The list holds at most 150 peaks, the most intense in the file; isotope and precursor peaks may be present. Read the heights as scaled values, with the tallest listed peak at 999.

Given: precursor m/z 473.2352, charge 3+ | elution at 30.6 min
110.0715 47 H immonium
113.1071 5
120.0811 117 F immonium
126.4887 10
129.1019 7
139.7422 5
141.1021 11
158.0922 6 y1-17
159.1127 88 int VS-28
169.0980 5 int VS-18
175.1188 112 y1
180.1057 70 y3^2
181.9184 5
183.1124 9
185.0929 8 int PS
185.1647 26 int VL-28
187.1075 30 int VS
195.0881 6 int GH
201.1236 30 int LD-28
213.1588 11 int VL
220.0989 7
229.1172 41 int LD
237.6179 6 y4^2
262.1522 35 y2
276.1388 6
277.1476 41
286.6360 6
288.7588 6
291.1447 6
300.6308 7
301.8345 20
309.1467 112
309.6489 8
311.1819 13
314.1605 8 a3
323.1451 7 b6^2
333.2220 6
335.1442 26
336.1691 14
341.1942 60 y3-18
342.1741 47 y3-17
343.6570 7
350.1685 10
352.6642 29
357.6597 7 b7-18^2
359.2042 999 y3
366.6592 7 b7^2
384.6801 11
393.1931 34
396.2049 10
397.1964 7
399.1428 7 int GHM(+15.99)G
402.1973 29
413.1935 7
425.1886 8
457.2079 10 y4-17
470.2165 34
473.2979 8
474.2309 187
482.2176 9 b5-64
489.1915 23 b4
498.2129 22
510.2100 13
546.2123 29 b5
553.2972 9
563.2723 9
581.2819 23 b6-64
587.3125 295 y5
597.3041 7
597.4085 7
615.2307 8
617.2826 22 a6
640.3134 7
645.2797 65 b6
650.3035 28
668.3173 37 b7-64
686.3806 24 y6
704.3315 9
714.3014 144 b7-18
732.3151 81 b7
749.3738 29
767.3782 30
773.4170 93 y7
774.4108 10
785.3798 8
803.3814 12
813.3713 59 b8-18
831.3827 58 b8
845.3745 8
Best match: FGHM(+15.99)GVSVLDPSR
ID confidence: secure
Monoisotopic mass: 1416.6820 Da
Protein: alanine--glyoxylate transaminase (SMACR_02504, A0A8S8ZFM6)
Protein positions: 413-425

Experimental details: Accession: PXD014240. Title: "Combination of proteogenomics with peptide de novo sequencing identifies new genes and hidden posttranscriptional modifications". This one is from Sordaria macrospora. Sample conditions: strain: R19027 (wild type); genotype: wild type; genome: PRJNA391581; material: mycelium; time: 7 days; medium: BMM liquid medium; method: trypsin digestion, pH 8. The digest was prepared with trypsin.